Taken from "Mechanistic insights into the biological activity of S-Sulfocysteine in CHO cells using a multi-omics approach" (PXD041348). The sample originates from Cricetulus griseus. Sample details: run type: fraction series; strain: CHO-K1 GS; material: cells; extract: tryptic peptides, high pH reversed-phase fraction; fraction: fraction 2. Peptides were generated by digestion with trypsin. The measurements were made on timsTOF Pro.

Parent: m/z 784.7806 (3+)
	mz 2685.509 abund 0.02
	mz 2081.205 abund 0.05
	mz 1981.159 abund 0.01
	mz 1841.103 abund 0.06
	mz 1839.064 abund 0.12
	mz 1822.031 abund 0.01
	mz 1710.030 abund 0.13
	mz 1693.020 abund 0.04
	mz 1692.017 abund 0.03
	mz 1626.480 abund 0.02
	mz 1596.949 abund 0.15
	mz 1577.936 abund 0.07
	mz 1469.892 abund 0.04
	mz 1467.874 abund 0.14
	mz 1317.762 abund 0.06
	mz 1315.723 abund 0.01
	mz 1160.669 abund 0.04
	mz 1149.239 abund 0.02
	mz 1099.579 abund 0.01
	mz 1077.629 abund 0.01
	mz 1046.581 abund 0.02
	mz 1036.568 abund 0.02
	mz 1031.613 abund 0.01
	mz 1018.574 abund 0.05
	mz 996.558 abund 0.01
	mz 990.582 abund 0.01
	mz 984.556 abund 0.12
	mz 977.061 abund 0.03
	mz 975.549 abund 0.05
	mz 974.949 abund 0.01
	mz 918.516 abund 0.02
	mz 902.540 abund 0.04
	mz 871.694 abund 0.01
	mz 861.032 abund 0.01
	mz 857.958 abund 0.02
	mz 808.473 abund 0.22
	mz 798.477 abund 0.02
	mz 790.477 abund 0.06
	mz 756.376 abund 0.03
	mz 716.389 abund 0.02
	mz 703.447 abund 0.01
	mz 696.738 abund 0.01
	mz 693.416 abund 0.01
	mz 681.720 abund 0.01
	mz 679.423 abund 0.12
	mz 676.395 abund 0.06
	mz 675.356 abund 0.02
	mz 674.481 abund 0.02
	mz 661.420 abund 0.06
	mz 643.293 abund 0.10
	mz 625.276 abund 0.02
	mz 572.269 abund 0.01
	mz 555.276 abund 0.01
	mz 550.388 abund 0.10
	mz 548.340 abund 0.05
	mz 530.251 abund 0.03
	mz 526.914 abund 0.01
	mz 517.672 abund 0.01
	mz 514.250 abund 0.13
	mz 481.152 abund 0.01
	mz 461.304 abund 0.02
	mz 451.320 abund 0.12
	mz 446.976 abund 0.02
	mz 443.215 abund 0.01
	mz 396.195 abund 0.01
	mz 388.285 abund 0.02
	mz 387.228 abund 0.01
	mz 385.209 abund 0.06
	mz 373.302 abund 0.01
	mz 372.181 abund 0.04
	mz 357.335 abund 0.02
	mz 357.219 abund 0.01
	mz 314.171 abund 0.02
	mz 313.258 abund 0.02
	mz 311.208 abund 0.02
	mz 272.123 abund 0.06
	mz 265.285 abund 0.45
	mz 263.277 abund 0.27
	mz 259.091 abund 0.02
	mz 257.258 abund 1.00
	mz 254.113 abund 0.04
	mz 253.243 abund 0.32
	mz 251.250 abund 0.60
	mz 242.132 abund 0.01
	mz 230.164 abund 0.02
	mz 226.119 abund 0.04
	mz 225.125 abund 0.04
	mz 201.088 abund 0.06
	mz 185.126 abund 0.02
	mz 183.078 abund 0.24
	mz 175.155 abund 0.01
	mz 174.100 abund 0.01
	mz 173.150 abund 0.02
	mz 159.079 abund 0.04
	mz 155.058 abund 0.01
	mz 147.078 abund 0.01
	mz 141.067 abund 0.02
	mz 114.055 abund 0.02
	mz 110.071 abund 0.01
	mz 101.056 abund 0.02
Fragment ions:
m/z 114.055: b1
m/z 183.078: b2-H2O
m/z 201.088: b2
m/z 254.113: b3-H2O
m/z 272.123: b3
m/z 314.171: ALE internal
m/z 385.209: b4
m/z 443.215: ALEE internal
m/z 451.320: y1
m/z 514.250: b5
m/z 550.388: y2
m/z 625.276: b6-H2O
m/z 643.293: b6
m/z 661.420: y3-H2O
m/z 676.395: QK(+304.21)D internal
m/z 679.423: y3
m/z 716.389: b10^2
m/z 756.376: b7
m/z 790.477: y4-H2O
m/z 808.473: y4
m/z 975.549: y11-H2O^2
m/z 984.556: y11^2
m/z 1018.574: y6-H2O
m/z 1036.568: y6
m/z 1596.949: y8
m/z 1692.017: y9-H2O
m/z 1693.020: y9-NH3
m/z 1710.030: y9
m/z 1822.031: y10-NH3
m/z 1839.064: y10
m/z 2081.205: y12
Suggested sequence: (+42.01)-ASALEELQK(+304.21)DLEEVK(+304.21) (prob. 99%)
PTMs: acetylation on the N-terminus, a TMTpro tag on K9 and a TMTpro tag on K15 | Elemental formula: C91[13C]14H176N20[15N]4O35 | Theoretical neutral mass: 2351.3081 Da | Error: +5.0 ppm | Matched intensity: 36% | Cleavages seen: 13 of 14 | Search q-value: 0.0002 | Taxon: Cricetulus griseus | Precursor neutral mass: 2351.320 Da | Order not fixed by the main ion series: Q8-K9